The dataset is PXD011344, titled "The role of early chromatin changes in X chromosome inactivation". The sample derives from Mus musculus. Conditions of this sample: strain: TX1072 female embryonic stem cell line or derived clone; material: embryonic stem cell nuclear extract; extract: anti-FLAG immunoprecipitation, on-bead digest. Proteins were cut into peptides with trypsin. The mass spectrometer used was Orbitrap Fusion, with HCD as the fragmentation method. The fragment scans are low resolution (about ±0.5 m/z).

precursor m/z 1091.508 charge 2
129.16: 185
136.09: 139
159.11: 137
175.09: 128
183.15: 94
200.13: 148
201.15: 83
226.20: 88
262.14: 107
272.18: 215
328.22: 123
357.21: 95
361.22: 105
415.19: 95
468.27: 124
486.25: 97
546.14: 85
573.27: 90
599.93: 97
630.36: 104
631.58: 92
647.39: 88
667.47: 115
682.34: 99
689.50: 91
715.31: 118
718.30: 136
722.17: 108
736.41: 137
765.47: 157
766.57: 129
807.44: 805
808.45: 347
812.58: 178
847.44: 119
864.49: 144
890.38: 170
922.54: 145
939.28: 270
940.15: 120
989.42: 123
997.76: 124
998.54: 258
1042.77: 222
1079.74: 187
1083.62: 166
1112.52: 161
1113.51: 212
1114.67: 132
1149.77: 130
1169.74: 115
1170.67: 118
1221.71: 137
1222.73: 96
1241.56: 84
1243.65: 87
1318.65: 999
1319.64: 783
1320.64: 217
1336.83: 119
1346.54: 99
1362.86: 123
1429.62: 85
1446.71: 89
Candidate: AQQSASYQPMPADPFAMVSR, 99%
Mods: none
Calculated mass: 2180.9983 Da
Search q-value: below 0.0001
Protein match: Angiomotin (Amot, Q8VHG2)
Protein positions: 393-412
Precursor neutral mass: 2181.001 Da
Residues the ladder does not order: A1-Q2, M10-A12, P14-M17
Peak annotations: {"y1": 175.09, "y2": 262.14, "y3": 361.22, "y7": 807.44, "y8": 922.54, "y11": 1221.71, "y12": 1318.65, "y13": 1446.71, "b2": 200.13, "b3": 328.22, "b4": 415.19, "b5": 486.25, "b6": 573.27, "b7": 736.41, "b8": 864.49, "b2-NH3": 183.15, "b5-H2O": 468.27, "b7-H2O": 718.30, "b8-NH3": 847.44, "b12-NH3": 1243.65, "immonium Y": 136.09, "y7 iso1": 808.45, "y11 iso1": 1222.73, "y12 iso1": 1319.64}